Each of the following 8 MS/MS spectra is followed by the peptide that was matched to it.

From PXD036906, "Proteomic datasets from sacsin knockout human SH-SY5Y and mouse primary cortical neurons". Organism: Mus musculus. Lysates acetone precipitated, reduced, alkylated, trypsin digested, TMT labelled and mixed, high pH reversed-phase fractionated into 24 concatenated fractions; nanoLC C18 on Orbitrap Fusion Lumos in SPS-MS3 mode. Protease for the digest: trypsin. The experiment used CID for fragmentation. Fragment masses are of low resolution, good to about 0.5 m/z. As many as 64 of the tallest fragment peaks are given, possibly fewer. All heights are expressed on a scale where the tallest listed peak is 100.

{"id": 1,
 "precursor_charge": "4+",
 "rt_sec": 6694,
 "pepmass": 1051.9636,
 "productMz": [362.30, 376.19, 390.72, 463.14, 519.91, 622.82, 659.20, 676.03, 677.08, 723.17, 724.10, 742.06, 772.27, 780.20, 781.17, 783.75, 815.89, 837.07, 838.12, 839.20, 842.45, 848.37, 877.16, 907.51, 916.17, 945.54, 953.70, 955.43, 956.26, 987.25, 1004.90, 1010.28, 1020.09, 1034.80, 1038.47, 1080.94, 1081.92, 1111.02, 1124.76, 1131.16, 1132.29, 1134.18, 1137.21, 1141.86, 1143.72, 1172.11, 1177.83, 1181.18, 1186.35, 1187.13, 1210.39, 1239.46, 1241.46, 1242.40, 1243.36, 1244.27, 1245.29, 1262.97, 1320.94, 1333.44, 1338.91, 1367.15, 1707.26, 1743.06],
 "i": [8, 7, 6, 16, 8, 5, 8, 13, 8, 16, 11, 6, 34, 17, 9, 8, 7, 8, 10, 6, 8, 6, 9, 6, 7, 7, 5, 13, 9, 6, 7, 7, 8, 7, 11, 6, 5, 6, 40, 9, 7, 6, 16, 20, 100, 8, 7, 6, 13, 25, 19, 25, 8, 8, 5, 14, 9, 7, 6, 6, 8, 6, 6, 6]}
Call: (ac)-SGFDNLNSGFYQTSYSIDEQSQQSYDYGGSGGPYSK(tmt)
Estimated confidence: 0.90
Other candidates: -
Ion assignments: y4^2 = 362.30, y1 = 376.19, y5^2 = 390.72, y2 = 463.14, y11^2 or b6-17 = 659.20, b6 = 676.03, y4 = 723.17, y5 = 780.20, y5 M+1 = 781.17, y13^2 = 783.75, b8 = 877.16, b9-18 = 916.17, y16^2 = 955.43, y9 = 1038.47, y19^2 = 1141.86, y21^2 = 1241.46, b11 = 1244.27, b11 M+1 = 1245.29

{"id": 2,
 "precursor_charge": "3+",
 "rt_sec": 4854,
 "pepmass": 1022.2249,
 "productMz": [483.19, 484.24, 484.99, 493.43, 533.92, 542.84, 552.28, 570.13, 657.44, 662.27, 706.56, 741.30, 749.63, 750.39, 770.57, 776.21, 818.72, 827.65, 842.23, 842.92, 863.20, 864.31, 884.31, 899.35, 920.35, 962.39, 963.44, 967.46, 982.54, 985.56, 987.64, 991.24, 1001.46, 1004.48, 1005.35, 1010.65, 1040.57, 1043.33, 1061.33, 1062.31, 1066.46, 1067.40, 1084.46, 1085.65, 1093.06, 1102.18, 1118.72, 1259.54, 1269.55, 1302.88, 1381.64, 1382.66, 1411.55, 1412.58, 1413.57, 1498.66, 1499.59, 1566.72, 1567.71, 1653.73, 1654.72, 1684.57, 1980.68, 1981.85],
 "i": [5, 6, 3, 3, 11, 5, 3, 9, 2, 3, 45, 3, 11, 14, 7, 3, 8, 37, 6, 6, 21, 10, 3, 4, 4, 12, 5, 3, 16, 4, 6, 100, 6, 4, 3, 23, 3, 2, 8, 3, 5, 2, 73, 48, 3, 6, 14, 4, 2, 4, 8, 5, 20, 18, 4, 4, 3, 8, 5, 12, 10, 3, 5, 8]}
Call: (tmt)-LVNTLNTVPSLGQSPGPVVVSNNSSAQR
Estimated confidence: 0.99
Other candidates: -
Ion assignments: y6 = 662.27, y14^2 = 706.56, y15^2 = 749.63, y7 = 776.21, b14-18^2 or b14-17^2 = 818.72, b14^2 = 827.65, y17^2 = 842.23, y8 = 863.20, y8 M+1 = 864.31, b6 = 884.31, y9 = 962.39, y9 M+1 = 963.44, b7-18 = 967.46, y20-17^2 = 982.54, b7 = 985.56, y20^2 = 991.24, y21^2 = 1040.57, y10-18 = 1043.33, y10 = 1061.33, y10 M+1 = 1062.31, b8-18 = 1066.46, b8 = 1084.46, b8 M+1 = 1085.65, b11 = 1381.64, b11 M+1 = 1382.66, y14 = 1411.55, y14 M+1 = 1412.58, y15 = 1498.66, y15 M+1 = 1499.59, b13 = 1566.72, b13 M+1 = 1567.71, b14 = 1653.73, b14 M+1 = 1654.72

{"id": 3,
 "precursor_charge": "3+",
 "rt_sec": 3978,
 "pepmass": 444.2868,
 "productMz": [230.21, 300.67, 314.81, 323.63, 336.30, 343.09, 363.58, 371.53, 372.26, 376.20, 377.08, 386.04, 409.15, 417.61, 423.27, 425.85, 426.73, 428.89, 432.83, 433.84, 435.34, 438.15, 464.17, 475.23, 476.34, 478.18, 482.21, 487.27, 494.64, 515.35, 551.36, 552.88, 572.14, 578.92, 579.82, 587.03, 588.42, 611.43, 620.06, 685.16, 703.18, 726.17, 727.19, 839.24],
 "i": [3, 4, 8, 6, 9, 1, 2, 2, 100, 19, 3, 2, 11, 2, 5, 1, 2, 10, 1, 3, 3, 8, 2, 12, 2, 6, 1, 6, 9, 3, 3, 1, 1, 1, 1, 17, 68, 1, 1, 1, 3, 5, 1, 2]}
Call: (tmt)-RLEDLVK(tmt)
Estimated confidence: 0.99
Other candidates: -
Ion assignments: b3^2 = 314.81, b4^2 = 372.26, y1 = 376.20, y1 M+1 = 377.08, b5^2 = 428.89, y2 = 475.23, y2 M+1 = 476.34, b6^2 = 478.18, y3 = 588.42, y4 = 703.18

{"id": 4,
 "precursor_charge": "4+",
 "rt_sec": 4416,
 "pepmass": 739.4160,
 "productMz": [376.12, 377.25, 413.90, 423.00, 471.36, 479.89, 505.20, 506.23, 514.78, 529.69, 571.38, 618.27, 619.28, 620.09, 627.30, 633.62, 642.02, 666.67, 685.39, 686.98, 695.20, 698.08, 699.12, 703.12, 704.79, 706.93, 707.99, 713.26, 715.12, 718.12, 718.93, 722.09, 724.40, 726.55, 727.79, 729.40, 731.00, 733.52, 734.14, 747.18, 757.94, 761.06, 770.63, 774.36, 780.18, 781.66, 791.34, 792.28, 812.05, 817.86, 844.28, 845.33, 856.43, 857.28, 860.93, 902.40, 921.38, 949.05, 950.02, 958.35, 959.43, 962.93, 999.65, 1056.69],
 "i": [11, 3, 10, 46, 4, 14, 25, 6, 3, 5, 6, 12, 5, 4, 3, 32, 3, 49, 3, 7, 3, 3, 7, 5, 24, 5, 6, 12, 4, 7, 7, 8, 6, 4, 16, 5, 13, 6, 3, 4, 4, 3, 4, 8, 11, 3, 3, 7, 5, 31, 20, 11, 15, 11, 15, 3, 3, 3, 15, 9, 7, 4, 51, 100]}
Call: (tmt)-ALAIGPQESK(tmt)EEWVNPELEK(tmt)
Estimated confidence: 0.99
Other candidates: -
Ion assignments: y1 = 376.12, y1 M+1 = 377.25, y5^2 = 423.00, y6^2 = 479.89, y2 = 505.20, y2 M+1 = 506.23, y3 = 618.27, y3 M+1 = 619.28, b10^2 = 727.79, y5 = 844.28, y5 M+1 = 845.33, b12^2 = 856.43, b13^2 = 950.02, y6 = 958.35, y6 M+1 = 959.43

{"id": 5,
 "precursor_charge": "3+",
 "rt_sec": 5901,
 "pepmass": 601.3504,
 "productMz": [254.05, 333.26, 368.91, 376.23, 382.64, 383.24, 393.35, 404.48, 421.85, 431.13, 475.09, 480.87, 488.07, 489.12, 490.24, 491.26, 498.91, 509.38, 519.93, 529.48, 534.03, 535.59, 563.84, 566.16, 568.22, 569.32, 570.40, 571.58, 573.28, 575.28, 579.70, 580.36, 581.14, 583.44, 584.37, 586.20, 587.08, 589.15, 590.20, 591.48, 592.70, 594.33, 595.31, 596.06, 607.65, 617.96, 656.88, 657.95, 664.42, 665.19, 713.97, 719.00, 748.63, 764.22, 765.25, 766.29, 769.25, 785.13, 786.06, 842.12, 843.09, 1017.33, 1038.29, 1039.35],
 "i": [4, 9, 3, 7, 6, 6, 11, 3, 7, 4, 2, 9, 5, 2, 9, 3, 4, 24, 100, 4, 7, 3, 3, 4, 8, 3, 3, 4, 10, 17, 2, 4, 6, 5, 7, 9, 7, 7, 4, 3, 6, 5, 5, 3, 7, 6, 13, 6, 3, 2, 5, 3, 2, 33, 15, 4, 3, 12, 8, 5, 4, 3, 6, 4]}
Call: (tmt)-LGPAPVPVGPLSPESR
Estimated confidence: 0.90
Other candidates: -
Ion assignments: b5^2 = 333.26, y7^2 = 393.35, b8^2 = 480.87, y4 = 488.07, b9^2 = 509.38, y10^2 = 519.93, b4 = 568.22, y5 = 575.28, b6 = 764.22, b6 M+1 = 765.25, y7 = 785.13, y7 M+1 = 786.06, b9 = 1017.33, y10 = 1038.29, y10 M+1 = 1039.35

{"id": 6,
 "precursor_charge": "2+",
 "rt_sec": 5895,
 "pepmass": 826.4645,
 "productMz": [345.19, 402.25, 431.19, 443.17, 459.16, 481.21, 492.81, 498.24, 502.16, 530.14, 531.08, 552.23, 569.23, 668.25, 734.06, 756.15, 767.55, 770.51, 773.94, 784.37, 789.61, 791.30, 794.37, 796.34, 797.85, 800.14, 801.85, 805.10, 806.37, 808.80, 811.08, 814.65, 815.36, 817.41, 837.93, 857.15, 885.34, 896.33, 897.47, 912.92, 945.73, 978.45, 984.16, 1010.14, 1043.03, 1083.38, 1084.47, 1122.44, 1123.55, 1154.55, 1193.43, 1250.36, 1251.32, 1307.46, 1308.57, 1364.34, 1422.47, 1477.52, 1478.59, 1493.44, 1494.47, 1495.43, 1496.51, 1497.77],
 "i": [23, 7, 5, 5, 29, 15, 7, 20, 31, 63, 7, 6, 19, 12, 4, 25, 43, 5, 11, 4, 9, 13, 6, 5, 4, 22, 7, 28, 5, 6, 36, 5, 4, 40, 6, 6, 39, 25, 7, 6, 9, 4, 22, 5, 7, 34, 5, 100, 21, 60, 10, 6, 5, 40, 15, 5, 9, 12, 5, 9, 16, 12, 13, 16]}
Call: (tmt)-DGGAPEEVVAPLLR
Estimated confidence: 0.99
Other candidates: -
Ion assignments: b1 = 345.19, b2 = 402.25, a3 = 431.19, b3 = 459.16, y4-17 = 481.21, y4 = 498.24, a4 = 502.16, b4 = 530.14, b4 M+1 = 531.08, y5-17 = 552.23, y5 = 569.23, y6 = 668.25, b6 = 756.15, y7 = 767.55, precursor-18^2 = 817.41, b7 = 885.34, y8 = 896.33, y8 M+1 = 897.47, b8 = 984.16, b9 = 1083.38, b9 M+1 = 1084.47, y10 = 1122.44, y10 M+1 = 1123.55, b10 = 1154.55, y11 = 1193.43, y13 = 1307.46, y13 M+1 = 1308.57, b13 = 1477.52, b13 M+1 = 1478.59

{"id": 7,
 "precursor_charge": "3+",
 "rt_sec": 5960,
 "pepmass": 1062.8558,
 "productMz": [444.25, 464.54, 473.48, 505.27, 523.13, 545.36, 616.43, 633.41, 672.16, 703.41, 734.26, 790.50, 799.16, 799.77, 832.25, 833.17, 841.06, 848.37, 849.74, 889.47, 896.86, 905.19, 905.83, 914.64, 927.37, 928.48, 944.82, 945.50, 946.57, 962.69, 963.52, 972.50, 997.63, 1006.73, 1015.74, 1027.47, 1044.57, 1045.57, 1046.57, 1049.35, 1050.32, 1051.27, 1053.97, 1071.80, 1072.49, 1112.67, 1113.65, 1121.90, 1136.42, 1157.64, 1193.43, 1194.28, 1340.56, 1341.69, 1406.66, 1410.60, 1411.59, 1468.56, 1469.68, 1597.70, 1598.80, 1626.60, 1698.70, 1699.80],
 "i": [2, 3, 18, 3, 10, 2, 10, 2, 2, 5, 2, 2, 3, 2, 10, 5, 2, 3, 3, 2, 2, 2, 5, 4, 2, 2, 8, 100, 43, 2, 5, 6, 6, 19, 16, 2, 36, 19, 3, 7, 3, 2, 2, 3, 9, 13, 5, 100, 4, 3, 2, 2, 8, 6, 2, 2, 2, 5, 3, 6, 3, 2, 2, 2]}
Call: (tmt)-LTTASEGC(cam)SGFQETEDSIVPNTQEK(tmt)
Estimated confidence: 0.99
Other candidates: -
Ion assignments: b2 = 444.25, y6^2 = 473.48, y2 = 505.27, y7^2 = 523.13, b3 = 545.36, b4 = 616.43, y3 = 633.41, b5 = 703.41, b13-18^2 = 790.50, b6 = 832.25, b6 M+1 = 833.17, y5 = 848.37, b7 = 889.47, y6 = 945.50, y6 M+1 = 946.57, y15^2 = 997.63, b17-18^2 = 1006.73, b17^2 = 1015.74, y7-17 = 1027.47, y7 = 1044.57, y7 M+1 = 1045.57, b8 = 1049.35, b8 M+1 = 1050.32, b18^2 = 1072.49, b19-18^2 = 1112.67, b19^2 = 1121.90, b9 = 1136.42, y8 = 1157.64, b10 = 1193.43, b11 = 1340.56, b12 = 1468.56, b12 M+1 = 1469.68, b13 = 1597.70, b13 M+1 = 1598.80, b14 = 1698.70, b14 M+1 = 1699.80

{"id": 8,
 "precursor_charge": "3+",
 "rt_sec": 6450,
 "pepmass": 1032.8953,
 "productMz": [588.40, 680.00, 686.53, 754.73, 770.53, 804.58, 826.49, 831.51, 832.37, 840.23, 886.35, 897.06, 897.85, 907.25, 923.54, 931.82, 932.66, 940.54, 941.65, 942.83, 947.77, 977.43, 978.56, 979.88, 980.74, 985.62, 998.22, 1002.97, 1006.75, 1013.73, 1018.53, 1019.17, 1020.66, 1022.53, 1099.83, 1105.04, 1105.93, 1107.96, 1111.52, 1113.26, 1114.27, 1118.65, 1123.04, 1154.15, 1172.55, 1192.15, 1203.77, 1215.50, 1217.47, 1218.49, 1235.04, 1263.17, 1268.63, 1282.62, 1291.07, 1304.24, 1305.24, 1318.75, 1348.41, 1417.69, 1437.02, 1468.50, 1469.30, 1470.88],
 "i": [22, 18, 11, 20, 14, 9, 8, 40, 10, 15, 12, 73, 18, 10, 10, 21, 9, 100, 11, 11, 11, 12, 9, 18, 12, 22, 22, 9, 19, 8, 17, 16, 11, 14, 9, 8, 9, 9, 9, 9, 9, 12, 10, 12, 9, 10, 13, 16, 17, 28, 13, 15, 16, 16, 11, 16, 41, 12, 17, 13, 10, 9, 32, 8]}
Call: (tmt)-NIAPHTVVDSIMTALSPYASLAVNNIR
Estimated confidence: 0.90
Other candidates: -
Ion assignments: y6 = 686.53, b14-18^2 = 831.51, y8 = 886.35, b15^2 = 897.06, b16^2 = 940.54, y19^2 = 1018.53, y11 = 1217.47, b24^2 = 1348.41, y13 = 1417.69, y14-18 = 1470.88